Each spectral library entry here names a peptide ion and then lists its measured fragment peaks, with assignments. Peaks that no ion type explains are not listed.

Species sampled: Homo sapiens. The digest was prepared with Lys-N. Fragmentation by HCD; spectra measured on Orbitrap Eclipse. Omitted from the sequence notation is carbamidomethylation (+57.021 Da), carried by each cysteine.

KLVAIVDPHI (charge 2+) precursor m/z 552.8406
132.10 9 y1
207.12 9 internal PH-28
224.18 8 b2-18
235.12 50 internal PH
242.19 9 b2
251.15 4 y2-18
269.16 35 y2
284.20 5 internal LVA
313.26 4 a3
323.24 8 b3-18
341.25 13 b3
348.20 6 y3-18
366.21 100 y3
412.29 10 b4
481.24 5 y4
497.38 5 a5
525.38 11 b5
580.31 7 y5
693.38 6 y6
739.46 38 b7
764.44 22 y7
863.50 27 y8
976.58 9 y9
Estimated probability: 99%